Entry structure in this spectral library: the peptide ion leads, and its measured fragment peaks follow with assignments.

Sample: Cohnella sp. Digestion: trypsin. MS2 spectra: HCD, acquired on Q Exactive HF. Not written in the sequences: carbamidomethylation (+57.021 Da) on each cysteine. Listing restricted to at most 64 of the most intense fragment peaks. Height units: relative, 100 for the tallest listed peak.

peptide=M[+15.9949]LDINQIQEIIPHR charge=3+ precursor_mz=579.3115
101.072	25	Imm-Q
102.055	19	Imm-E
110.072	13	Imm-H
120.081	24	?
128.107	8	?
129.103	19	?
130.087	9	?
136.076	16	?
143.119	9	?
147.114	20	?
169.134	18	?
171.113	8	?
175.119	44	y1
178.054	12	?
187.145	100	?
197.129	19	b2-CH4SO
199.181	8	?
201.124	10	?
205.119	9	y3++
215.139	61	?
225.123	9	?
227.177	8	?
229.120	8	?
233.132	24	a2
243.110	8	?
243.135	12	?
258.109	8	?
261.127	10	b2
302.145	9	?
303.522	31	?
331.208	8	?
344.183	28	?
366.174	12	?
376.155	13	b3
403.229	11	?
409.231	79	y3
438.246	7	y7-NH3++
457.264	7	?
489.238	11	b4
517.275	12	?
522.317	25	y4
573.337	39	?
574.331	7	?
603.280	10	b5
616.340	10	?
635.399	21	y5
666.275	9	?
667.342	10	b6-CH4SO
669.356	8	?
701.394	36	?
715.413	7	?
731.339	29	b6
733.880	10	?
741.347	9	?
764.446	35	y6
779.351	16	?
814.480	32	?
844.441	12	?
875.471	10	y7-NH3
892.504	44	y7
943.520	57	?
961.513	8	?
1021.469	10	?
1022.485	8	?
Reliability: 0.99

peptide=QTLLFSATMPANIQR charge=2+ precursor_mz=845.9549
101.072	7	a1
102.055	4	?
110.072	5	?
120.081	8	Imm-F
129.103	10	?
130.087	5	?
136.076	9	?
147.113	14	?
175.119	8	y1
178.054	4	?
185.093	4	?
199.181	7	?
212.104	9	b2-H2O
215.141	5	?
227.177	5	?
230.078	13	?
230.114	16	b2
245.133	10	?
260.197	18	?
303.178	4	y2
303.495	5	?
303.539	4	?
308.163	4	?
315.167	7	?
325.188	13	b3-H2O
343.161	76	?
343.200	13	b3
358.216	11	?
360.159	5	?
373.282	34	?
411.223	4	?
438.271	6	b4-H2O
439.263	8	?
456.284	5	b4
457.176	9	?
473.246	6	?
474.203	97	?
504.323	30	?
542.265	9	?
559.294	20	?
569.262	6	?
570.261	17	?
585.340	4	b5-H2O
586.332	6	?
587.287	100	?
617.406	42	?
655.355	5	?
672.377	8	b6-H2O
682.361	4	?
683.341	6	?
698.396	41	y6
700.372	23	?
828.456	7	?
829.445	28	y7
830.438	4	?
836.421	4	?
836.946	14	prec-H2O++
930.485	22	y8
961.503	5	?
1001.524	18	y9
1088.554	40	y10
1235.622	36	y11
1348.702	12	y12
1461.798	5	y13
Reliability: 0.99